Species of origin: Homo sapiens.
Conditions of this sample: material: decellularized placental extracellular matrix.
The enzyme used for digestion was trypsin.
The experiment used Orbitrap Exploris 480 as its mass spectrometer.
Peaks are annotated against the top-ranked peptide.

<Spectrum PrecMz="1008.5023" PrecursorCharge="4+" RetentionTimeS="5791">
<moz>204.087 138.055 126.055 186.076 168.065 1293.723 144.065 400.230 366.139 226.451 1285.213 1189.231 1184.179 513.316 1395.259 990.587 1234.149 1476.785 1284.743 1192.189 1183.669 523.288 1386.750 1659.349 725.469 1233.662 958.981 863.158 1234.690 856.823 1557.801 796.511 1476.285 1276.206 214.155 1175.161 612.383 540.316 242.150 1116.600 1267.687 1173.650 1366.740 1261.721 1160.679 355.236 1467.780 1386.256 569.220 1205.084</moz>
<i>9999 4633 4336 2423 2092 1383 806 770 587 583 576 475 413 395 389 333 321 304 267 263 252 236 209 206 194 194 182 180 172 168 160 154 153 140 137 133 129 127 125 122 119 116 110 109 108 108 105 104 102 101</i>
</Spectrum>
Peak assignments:
HexNAc oxonium	204.087
HexNAc fragment oxonium	138.055
HexNAc-H2O oxonium	186.076
HexNAc-2H2O oxonium	168.065
Y1++	1293.723
HexNAc fragment oxonium	144.065
y4+	400.230
HexHexNAc oxonium	366.139
y5+	513.316
Y2++	1395.259
y10+	990.587
Y3++ iso1	1476.785
Y0++	1192.189
b5-NH3+	523.288
y7+	725.469
y8+	796.511
Y3++	1476.285
a2+	214.155
y6+	612.383
b5+	540.316
b2+	242.150
Y1+Fuc++	1366.740
y13+	1261.721
y12+	1160.679
b3+	355.236
First choice: QLINALQIN(+1647.61)NTAVGHALVLPAGR
Match confidence: 0.90
Molecular formula: C169H284N38O74
Monoisotopic mass: 4029.9628 Da
Mass error: +4.3 ppm
Share of listed intensity explained: 73%
Taxon: Homo sapiens
Order taken from the database: Q1-L2, N4-A5, L6-N10, A12-V13, G14-H15, P20-R23